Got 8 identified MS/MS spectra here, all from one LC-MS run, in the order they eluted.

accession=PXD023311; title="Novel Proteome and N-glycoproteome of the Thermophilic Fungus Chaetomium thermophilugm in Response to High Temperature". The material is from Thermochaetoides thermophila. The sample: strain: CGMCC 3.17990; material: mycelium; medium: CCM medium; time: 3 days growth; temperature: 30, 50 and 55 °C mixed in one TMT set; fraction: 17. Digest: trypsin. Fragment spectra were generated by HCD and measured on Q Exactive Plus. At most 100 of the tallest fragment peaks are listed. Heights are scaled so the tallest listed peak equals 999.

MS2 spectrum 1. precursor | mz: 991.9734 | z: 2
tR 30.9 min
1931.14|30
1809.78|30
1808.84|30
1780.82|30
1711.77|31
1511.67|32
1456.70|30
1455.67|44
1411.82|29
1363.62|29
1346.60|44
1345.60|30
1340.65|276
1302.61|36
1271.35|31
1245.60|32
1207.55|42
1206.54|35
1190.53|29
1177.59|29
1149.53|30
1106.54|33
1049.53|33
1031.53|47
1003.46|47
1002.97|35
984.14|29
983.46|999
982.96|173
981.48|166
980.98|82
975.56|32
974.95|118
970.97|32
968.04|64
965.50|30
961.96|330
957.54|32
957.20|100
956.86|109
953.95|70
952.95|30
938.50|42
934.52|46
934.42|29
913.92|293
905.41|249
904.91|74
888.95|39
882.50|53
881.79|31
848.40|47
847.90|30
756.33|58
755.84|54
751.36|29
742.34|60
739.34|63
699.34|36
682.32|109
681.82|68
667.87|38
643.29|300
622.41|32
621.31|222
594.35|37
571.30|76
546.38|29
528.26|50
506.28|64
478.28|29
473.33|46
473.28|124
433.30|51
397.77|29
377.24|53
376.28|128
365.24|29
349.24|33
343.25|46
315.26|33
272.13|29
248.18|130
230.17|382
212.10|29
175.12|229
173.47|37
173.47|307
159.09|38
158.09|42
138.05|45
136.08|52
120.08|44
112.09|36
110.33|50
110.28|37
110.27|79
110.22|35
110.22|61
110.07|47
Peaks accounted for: 175.12 -> y1 +R | 473.28 -> y4 +IAN | 1049.53 -> y9 | 1177.59 -> y10 +Q | 1340.65 -> y11 +Y | 1455.67 -> y12 +D | 377.24 -> b1 +(+229.16)-F | 528.26 -> b2 +E(+21.98) | 643.29 -> b3 +D | 934.42 -> b5 +YQ | 1808.84 -> b13 | 158.09 -> y1-NH3 | 272.13 -> y2-NH3 | 699.34 -> y6-NH3 | 1031.53 -> y9-H2O | 1363.62 -> b9-H2O | 349.24 -> a1 | 982.96 -> parent-H2O++ | 983.46 -> parent-NH3++ | 112.09 -> immonium R-NH3 | 120.08 -> immonium F | 136.08 -> immonium Y | 230.17 -> whole tag
First choice: (+229.16)-FEDYQAVYNEIANR plus a sodium ion in place of a proton (+21.982 Da), site not determined
Conf.: strong
Protein: Peroxidase (CTHT_0054130, G0SBM7)
Observed mass: 1981.932 Da

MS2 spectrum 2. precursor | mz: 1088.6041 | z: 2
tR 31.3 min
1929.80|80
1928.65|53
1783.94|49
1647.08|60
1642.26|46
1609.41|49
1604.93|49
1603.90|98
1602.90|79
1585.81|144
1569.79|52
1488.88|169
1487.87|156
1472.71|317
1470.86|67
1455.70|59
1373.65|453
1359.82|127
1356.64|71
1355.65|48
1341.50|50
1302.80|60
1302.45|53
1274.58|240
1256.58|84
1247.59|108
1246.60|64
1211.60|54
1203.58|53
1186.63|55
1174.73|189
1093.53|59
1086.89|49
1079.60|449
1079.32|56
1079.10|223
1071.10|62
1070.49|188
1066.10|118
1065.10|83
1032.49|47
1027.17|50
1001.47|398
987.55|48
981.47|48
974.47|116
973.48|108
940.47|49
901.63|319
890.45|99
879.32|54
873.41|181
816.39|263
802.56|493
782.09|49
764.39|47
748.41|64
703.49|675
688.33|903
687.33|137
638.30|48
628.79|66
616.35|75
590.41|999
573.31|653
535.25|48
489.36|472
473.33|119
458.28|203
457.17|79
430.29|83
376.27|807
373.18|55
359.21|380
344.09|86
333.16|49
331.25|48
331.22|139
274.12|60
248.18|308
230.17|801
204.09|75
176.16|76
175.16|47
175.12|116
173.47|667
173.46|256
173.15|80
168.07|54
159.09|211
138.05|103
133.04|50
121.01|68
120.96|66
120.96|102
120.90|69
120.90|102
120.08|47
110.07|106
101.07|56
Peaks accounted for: 376.27 -> y1 +K(+229.16) | 489.36 -> y2 +L | 590.41 -> y3 +T | 703.49 -> y4 +I | 802.56 -> y5 +V | 901.63 -> y6 +V | 1174.73 -> y8 +SW | 1302.80 -> y9 +Q | 1359.82 -> y10 +G | 1487.87 -> y11 +Q | 1602.90 -> y12 +D | 359.21 -> b1 +(+229.16)-E | 458.28 -> b2 +V | 573.31 -> b3 +D | 688.33 -> b4 +D | 816.39 -> b5 +Q | 873.41 -> b6 +G | 1001.47 -> b7 +Q | 1274.58 -> b9 +SW | 1373.65 -> b10 +V | 1472.71 -> b11 +V | 1585.81 -> b12 +I | 1070.49 -> b8-H2O | 1256.58 -> b9-H2O | 1455.70 -> b11-NH3 | 331.22 -> a1 | 430.29 -> a2 | 1079.10 -> parent-H2O++ | 1079.60 -> parent-NH3++ | 274.12 -> int. SW | 373.18 -> int. SWV | 101.07 -> immonium Q | 159.09 -> immonium W | 230.17 -> whole tag | 1488.88 -> y11 isotope | 1603.90 -> y12 isotope
First choice: (+229.16)-EVDDQGQSWVVITLK(+229.16) isolated at M+1
Conf.: very strong
Elemental formula: C92[13C]8H161N21[15N]2O30
Intensity explained: 67%
Backbone bonds with an ion: 13 of 14
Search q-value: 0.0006
Protein: Cyanate hydratase (cyn1, G0SGF2)
Observed mass: 2175.194 Da (M+1 peak)

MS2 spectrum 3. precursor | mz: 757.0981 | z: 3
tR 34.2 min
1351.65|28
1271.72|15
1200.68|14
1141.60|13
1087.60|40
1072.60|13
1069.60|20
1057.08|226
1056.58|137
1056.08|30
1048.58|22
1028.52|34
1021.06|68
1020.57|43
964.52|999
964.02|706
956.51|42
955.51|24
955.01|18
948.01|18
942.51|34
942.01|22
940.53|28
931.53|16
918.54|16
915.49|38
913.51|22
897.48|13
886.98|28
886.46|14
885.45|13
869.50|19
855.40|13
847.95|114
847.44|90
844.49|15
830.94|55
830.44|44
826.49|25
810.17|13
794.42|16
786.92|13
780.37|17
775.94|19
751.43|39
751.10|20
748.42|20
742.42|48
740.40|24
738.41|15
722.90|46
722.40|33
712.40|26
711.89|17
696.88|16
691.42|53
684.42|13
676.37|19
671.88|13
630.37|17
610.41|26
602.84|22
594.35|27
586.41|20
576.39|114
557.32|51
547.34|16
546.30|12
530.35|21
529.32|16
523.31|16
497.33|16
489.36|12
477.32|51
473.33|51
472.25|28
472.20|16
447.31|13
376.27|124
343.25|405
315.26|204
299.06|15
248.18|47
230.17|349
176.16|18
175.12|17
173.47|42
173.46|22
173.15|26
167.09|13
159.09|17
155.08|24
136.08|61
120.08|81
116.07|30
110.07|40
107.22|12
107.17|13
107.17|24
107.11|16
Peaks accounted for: 376.27 -> y1 +K(+229.16) | 477.32 -> y2 +T | 576.39 -> y3 +V | 869.50 -> y6 +GVD(+21.98) | 940.53 -> y7 +A | 1087.60 -> y8 +F | 1200.68 -> y9 +I | 1271.72 -> y10 +A | 671.88 -> y11++ +A | 722.40 -> y12++ +T | 786.92 -> y13++ +E | 830.44 -> y14++ +S | 886.98 -> y15++ +I | 915.49 -> y16++ +G | 964.02 -> y17++ +P | 343.25 -> b1 +(+229.16)-L | 497.33 -> b3 +PG | 610.41 -> b4 +I | 826.49 -> b6 +SE | 1069.60 -> b9 +TAA | 955.01 -> y17-H2O++ | 955.51 -> y17-NH3++ | 315.26 -> a1 | 751.10 -> parent-H2O+++ | 751.43 -> parent-NH3+++ | 120.08 -> immonium F | 230.17 -> whole tag | 722.90 -> y12++ isotope | 830.94 -> y14++ isotope | 964.52 -> y17++ isotope
First choice: (+229.16)-LPGISETAAIFAGVDVTK(+229.16) + a sodium ion in place of a proton (+21.982 Da) (site open)
Conf.: strong
Protein: Succinate dehydrogenase [ubiquinone] flavoprotein subunit, mitochondrial (CTHT_0057970, G0SCP6)
Observed mass: 2268.272 Da

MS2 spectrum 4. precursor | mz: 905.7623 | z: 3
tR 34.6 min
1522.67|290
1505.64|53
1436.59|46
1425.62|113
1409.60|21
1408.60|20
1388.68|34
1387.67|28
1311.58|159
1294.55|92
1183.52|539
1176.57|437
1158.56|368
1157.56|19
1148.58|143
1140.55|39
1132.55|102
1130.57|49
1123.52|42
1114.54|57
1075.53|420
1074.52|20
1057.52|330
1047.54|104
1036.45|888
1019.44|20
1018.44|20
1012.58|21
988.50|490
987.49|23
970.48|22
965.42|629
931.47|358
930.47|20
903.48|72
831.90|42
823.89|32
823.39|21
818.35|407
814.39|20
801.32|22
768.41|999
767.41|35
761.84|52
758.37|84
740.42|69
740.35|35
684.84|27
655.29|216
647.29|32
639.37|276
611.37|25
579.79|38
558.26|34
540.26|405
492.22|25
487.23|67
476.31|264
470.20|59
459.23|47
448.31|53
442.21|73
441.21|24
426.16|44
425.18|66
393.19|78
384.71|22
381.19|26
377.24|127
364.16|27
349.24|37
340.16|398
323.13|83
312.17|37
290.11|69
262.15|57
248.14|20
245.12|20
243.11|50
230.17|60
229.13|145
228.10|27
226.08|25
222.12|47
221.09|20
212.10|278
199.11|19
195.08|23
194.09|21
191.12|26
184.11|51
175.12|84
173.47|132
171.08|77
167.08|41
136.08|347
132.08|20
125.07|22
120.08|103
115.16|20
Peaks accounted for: 175.12 -> y1 +R | 262.15 -> y2 +S | 393.19 -> y3 +M | 540.26 -> y4 +F | 655.29 -> y5 +D | 818.35 -> y6 +Y | 965.42 -> y7 +F | 1036.45 -> y8 +A | 1183.52 -> y9 +F | 1311.58 -> y10 +Q | 1425.62 -> y11 +N | 377.24 -> b1 +(+229.16)-F | 476.31 -> b2 +V | 639.37 -> b3 +Y | 768.41 -> b4 +E | 931.47 -> b5 +Y | 988.50 -> b6 +G | 1075.53 -> b7 +S | 1176.57 -> b8 +T | 245.12 -> y2-NH3 | 801.32 -> y6-NH3 | 1018.44 -> y8-H2O | 1294.55 -> y10-NH3 | 647.29 -> y10-H2O++ | 1408.60 -> y11-NH3 | 970.48 -> b6-H2O | 1057.52 -> b7-H2O | 1158.56 -> b8-H2O | 349.24 -> a1 | 448.31 -> a2 | 611.37 -> a3 | 740.42 -> a4 | 903.48 -> a5 | 1047.54 -> a7 | 1148.58 -> a8 | 221.09 -> int. YG | 228.10 -> int. P(+15.99)N | 243.11 -> int. NQ | 120.08 -> immonium F | 136.08 -> immonium Y | 230.17 -> whole tag | 1019.44 -> y8-H2O isotope | 1409.60 -> y11-NH3 isotope
First choice: (+229.16)-FVYEYGSTP(+15.99)NQFAFYDFMSR isolated at M+1
Conf.: strong
Elemental formula: C125[13C]4H173N26[15N]O36S
Intensity explained: 73%
Backbone bonds with an ion: 19 of 19
Protein: NAD-specific glutamate dehydrogenase (CTHT_0027020, G0S6V6)
Observed mass: 2714.265 Da (M+1 peak)

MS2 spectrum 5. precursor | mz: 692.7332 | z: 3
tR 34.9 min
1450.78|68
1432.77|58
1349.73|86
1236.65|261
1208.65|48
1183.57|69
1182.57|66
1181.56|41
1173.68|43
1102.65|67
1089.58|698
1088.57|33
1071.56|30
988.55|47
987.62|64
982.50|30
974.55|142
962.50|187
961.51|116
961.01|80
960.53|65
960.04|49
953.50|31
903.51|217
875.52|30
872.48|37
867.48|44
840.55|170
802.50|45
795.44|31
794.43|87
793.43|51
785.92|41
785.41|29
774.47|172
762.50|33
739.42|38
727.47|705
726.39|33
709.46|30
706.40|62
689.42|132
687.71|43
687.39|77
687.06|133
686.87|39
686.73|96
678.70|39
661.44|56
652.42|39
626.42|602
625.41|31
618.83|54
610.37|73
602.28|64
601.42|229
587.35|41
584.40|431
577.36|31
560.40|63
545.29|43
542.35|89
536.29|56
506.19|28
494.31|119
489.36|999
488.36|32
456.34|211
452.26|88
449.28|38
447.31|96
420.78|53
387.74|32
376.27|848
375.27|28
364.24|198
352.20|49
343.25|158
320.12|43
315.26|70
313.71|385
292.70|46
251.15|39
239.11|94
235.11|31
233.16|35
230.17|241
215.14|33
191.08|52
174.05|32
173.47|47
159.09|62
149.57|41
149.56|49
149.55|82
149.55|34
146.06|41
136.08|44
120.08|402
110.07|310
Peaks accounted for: 376.27 -> y1 +K(+229.16) | 489.36 -> y2 +L | 626.42 -> y3 +H | 313.71 -> y3++ | 727.47 -> y4 +T | 364.24 -> y4++ | 840.55 -> y5 +L | 420.78 -> y5++ | 987.62 -> y6 +F | 494.31 -> y6++ | 1102.65 -> y7 +D | 1173.68 -> y8 +A | 587.35 -> y8++ | 867.48 -> y12++ | 343.25 -> b1 +(+229.16)-I | 456.34 -> b2 +L | 584.40 -> b3 +Q | 774.47 -> b4 +W(+3.99) | 903.51 -> b5 +E | 974.55 -> b6 +A | 1089.58 -> b7 +D | 1236.65 -> b8 +F | 1349.73 -> b9 +L | 1450.78 -> b10 +T | 794.43 -> b11++ +H | 709.46 -> y4-H2O | 1071.56 -> b7-H2O | 1432.77 -> b10-H2O | 785.41 -> b11-H2O++ | 315.26 -> a1 | 875.52 -> a5 | 1208.65 -> a8 | 686.73 -> parent-H2O+++ | 687.06 -> parent-NH3+++ | 215.14 -> int. LT | 239.11 -> int. TH | 251.15 -> int. HL | 320.12 -> int. W(+3.99)E | 352.20 -> int. LTH | 506.19 -> int. W(+3.99)EAD | 110.07 -> immonium H | 120.08 -> immonium F | 159.09 -> immonium W | 230.17 -> whole tag | 785.92 -> b11-H2O++ isotope
First choice: (+229.16)-ILQW(+3.99)EADFLTHLK(+229.16)
Conf.: strong
Elemental formula: C92[13C]8H156N20[15N]2O25
Intensity explained: 74%
Backbone bonds with an ion: 12 of 12
Protein: ATP synthase subunit alpha (CTHT_0073120, G0SHR7)
Observed mass: 2075.178 Da

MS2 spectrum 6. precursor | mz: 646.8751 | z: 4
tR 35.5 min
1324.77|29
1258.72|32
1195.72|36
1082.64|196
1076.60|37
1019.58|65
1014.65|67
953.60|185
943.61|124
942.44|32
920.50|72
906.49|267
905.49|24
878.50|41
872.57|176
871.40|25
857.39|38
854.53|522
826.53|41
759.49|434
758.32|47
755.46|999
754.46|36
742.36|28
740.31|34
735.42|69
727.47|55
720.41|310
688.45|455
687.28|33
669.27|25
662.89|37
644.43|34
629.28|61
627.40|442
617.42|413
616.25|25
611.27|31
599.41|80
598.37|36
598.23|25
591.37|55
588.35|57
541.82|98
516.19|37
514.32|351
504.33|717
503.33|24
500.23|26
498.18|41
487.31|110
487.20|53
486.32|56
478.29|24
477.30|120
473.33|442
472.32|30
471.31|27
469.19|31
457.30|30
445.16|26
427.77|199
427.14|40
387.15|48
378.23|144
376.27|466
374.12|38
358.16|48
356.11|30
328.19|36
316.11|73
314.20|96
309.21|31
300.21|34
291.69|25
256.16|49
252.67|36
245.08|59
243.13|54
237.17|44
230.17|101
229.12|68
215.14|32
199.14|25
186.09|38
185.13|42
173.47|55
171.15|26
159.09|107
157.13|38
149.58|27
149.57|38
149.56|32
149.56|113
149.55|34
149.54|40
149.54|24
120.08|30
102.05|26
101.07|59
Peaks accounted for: 376.27 -> y1 +K(+229.16) | 504.33 -> y2 +Q | 252.67 -> y2++ | 617.42 -> y3 +L | 309.21 -> y3++ | 688.45 -> y4 +A | 759.49 -> y5 +A | 872.57 -> y6 +L | 943.61 -> y7 +A | 1014.65 -> y8 +A | 1258.72 -> y10 +DE | 457.30 -> b2 +(+229.16)-LN | 514.32 -> b3 +G | 627.40 -> b4 +L | 755.46 -> b5 +Q | 854.53 -> b6 +V | 953.60 -> b7 +V | 1082.64 -> b8 +E | 1195.72 -> b9 +L | 1324.77 -> b10 +E | 487.31 -> y2-NH3 | 599.41 -> y3-H2O | 486.32 -> a3 | 727.47 -> a5 | 826.53 -> a6 | 157.13 -> int. AL-CO | 171.15 -> int. VV-CO | 185.13 -> int. AL | 199.14 -> int. VV | 215.14 -> int. EL-CO | 229.12 -> int. VE | 243.13 -> int. EL | 245.08 -> int. ED | 256.16 -> int. AAL | 316.11 -> int. DEA | 328.19 -> int. VVE | 356.11 -> int. EDE-H2O | 358.16 -> int. LED | 374.12 -> int. EDE | 387.15 -> int. DEAA | 445.16 -> int. EDEA | 487.20 -> int. ELED | 101.07 -> immonium Q | 102.05 -> immonium E | 230.17 -> whole tag
First choice: (+229.16)-LNGLQVVELEDEAALAALQK(+229.16) isolated at M+2
Conf.: very strong
Elemental formula: C109[13C]8H198N26[15N]2O36
Intensity explained: 66%
Backbone bonds with an ion: 17 of 19
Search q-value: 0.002
Protein: Putative pyridoxal phosphate binding protein (CTHT_0003130, G0RZJ0)
Observed mass: 2583.471 Da (M+2 peak)

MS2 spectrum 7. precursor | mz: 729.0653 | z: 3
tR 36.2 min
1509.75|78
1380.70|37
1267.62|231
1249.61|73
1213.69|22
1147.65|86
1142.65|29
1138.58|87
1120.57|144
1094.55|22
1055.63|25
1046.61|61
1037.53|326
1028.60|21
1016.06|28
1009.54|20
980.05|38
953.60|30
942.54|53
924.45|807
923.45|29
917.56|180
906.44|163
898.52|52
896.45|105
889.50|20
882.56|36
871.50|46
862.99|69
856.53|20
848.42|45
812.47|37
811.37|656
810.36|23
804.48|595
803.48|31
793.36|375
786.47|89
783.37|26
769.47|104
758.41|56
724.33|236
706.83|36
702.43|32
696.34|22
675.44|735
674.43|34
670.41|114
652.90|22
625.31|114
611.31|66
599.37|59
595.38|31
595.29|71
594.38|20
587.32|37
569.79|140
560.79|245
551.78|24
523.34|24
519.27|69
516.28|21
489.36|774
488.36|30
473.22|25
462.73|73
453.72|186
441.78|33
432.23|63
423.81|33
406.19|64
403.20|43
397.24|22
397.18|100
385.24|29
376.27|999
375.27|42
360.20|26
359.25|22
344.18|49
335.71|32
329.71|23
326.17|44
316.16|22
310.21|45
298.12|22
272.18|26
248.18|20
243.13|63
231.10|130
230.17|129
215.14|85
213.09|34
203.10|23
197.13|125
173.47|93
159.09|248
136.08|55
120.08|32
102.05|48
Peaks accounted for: 376.27 -> y1 +K(+229.16) | 489.36 -> y2 +L | 675.44 -> y3 +W | 804.48 -> y4 +E | 917.56 -> y5 +I | 1046.61 -> y6 +E | 1147.65 -> y7 +T | 432.23 -> b2 +(+229.16)-SD | 595.29 -> b3 +Y | 724.33 -> b4 +E | 811.37 -> b5 +S | 924.45 -> b6 +L | 1037.53 -> b7 +L | 1138.58 -> b8 +T | 1267.62 -> b9 +E | 1380.70 -> b10 +I | 1509.75 -> b11 +E | 359.25 -> y1-NH3 | 329.71 -> y3-NH3++ | 786.47 -> y4-H2O | 1028.60 -> y6-H2O | 793.36 -> b5-H2O | 906.44 -> b6-H2O | 1120.57 -> b8-H2O | 1249.61 -> b9-H2O | 696.34 -> a4 | 783.37 -> a5 | 896.45 -> a6 | 1009.54 -> a7 | 197.13 -> int. LT-H2O | 203.10 -> int. TE-CO | 213.09 -> int. TE-H2O | 215.14 -> int. LT | 231.10 -> int. TE | 243.13 -> int. EI | 326.17 -> int. LTE-H2O | 344.18 -> int. LTE | 473.22 -> int. TEIE | 102.05 -> immonium E | 136.08 -> immonium Y | 159.09 -> immonium W | 230.17 -> whole tag
First choice: (+229.16)-SDYESLLTEIEWLK(+229.16) isolated at M+1
Conf.: very strong
Elemental formula: C95[13C]8H160N18[15N]2O31
Intensity explained: 74%
Backbone bonds with an ion: 12 of 13
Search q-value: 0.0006
Protein: Aldehyde dehydrogenase (CTHT_0045070, G0S999)
Observed mass: 2184.174 Da (M+1 peak)

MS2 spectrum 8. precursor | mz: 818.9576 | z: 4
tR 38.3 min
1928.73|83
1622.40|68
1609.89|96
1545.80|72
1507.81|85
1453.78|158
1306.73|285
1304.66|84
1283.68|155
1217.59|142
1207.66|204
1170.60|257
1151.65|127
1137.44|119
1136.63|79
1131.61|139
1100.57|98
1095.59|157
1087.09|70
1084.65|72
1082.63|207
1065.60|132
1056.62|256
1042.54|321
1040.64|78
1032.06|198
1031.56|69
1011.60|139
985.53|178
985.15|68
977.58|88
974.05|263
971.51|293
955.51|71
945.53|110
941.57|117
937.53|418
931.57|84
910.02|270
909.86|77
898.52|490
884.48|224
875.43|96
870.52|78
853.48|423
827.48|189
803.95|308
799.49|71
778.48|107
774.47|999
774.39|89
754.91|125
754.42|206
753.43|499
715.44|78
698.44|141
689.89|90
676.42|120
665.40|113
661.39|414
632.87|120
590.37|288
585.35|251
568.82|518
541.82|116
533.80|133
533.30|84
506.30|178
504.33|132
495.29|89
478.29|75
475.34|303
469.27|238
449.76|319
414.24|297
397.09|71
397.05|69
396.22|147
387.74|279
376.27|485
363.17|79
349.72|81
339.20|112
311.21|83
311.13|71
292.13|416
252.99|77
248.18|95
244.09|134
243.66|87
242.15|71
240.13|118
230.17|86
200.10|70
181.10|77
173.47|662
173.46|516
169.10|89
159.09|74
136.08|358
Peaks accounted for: 376.27 -> y1 +K(+229.16) | 475.34 -> y2 +V | 590.37 -> y3 +D | 753.43 -> y4 +Y | 884.48 -> y5 +M | 971.51 -> y6 +S | 1042.54 -> y7 +A | 1170.60 -> y8 +Q | 1283.68 -> y9 +L | 1453.78 -> y11 +GL | 1609.89 -> y13 +GV | 1032.06 -> y18++ | 661.39 -> b4 | 774.47 -> b5 +I | 937.53 -> b6 +Y | 1065.60 -> b7 +Q | 1136.63 -> b8 +A | 1207.66 -> b9 +A | 1306.73 -> b10 +V | 689.89 -> y10-H2O++ | 242.15 -> int. AAV | 363.17 -> int. YQA | 136.08 -> immonium Y | 230.17 -> whole tag
First choice: (+229.16)-GLNFIYQAAVP(+15.99)AAVGVGLLQASMYDVK(+229.16) isolated at M+3
Conf.: very strong
Elemental formula: C145[13C]8H243N33[15N]2O41S
Intensity explained: 35%
Backbone bonds with an ion: 18 of 26
Protein: Prohibitin (CTHT_0063420, G0SEE1)
Observed mass: 3271.801 Da (M+3 peak)